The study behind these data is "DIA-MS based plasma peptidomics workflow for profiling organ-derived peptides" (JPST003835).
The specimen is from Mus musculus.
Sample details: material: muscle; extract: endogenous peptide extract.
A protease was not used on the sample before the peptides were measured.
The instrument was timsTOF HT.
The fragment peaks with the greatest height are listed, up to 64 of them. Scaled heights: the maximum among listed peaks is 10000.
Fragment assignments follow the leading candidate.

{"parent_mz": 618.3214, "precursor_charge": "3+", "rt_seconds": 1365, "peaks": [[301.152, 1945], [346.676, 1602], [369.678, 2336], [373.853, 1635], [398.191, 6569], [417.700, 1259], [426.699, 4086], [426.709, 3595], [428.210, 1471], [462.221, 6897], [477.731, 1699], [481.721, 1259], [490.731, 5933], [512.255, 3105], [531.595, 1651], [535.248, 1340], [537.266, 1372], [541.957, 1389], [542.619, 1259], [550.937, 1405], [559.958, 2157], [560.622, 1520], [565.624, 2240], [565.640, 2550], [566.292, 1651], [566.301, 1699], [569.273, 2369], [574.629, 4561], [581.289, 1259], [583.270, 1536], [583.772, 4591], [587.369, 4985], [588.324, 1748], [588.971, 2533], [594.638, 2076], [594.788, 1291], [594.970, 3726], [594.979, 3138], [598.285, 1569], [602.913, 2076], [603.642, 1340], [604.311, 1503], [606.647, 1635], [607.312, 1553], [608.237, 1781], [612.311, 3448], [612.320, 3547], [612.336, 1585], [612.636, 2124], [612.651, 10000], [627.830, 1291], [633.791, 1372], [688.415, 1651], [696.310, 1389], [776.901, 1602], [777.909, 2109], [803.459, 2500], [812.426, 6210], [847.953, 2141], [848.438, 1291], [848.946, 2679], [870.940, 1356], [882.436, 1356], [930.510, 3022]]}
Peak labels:
301.15	b4
369.68	b8²⁺
398.19	b9²⁺
417.70	b10-H2O²⁺
426.70	b10²⁺
462.22	b11²⁺
481.72	b12-H2O²⁺
490.73	b12²⁺
583.27	b14²⁺
587.37	y4
594.64	y18³⁺
594.97	y18³⁺ iso1
612.31	parent-H2O³⁺
612.64	parent-NH3³⁺
633.79	b15²⁺
688.42	y5
776.90	y15²⁺
812.43	y16²⁺
847.95	y17²⁺
882.44	y18-H2O²⁺
930.51	y8
Hits:
1. ASAAKGDHGGAGANTWRLL | 99%
Precursor mass error: +4.5 ppm | Matched intensity: 41% | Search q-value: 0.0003 | Taxon: Mus musculus